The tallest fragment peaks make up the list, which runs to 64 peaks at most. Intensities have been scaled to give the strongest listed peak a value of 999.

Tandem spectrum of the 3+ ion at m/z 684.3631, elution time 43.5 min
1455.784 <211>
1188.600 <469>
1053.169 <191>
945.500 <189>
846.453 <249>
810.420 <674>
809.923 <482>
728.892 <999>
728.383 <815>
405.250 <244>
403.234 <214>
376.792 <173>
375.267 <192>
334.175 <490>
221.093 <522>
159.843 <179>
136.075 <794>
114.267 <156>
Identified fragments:
136.075 immonium Y
221.093 b2
334.175 b3
728.383 y12^2
809.923 y13^2
810.420 y13^2 13C
846.453 y6
945.500 y7
1188.600 y9
1455.784 y12
Call: YGLVYPGIGWVLWRDEK [0.90]
Mods: none
Elemental formula: C100H143N23O24
Matched intensity: 68%
Bonds covered: 7 of 16
Protein: Glutamate decarboxylase (CPZ25_017700, A0A4P9CDW7)
Position in protein: 281-297
Measured neutral mass: 2050.067 Da
Stretches of unproven order: Y1-G2, P6-I8, G9-W10, L12-K17

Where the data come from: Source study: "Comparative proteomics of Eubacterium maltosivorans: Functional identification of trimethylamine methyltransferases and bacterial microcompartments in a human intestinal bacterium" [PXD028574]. Species sampled: Eubacterium maltosivorans. Eubacterium maltosivorans, a human gut bacterium, was grown on different quaternary amines (carnitine, choline, betaine) and a further condition to identify proteins such as trimethylamine methyltransferases and bacterial microcompartment proteins involved in their degradation. Each condition was done in two biological replicates and analysed by shotgun proteomics. Experimental condition: material: cells; medium: basal medium with 2.5 g/L peptone and 2.5 g/L yeast extract; time: late exponential phase. The protein sample was treated with trypsin for digestion. Run on Orbitrap Exploris 480, fragmented with HCD.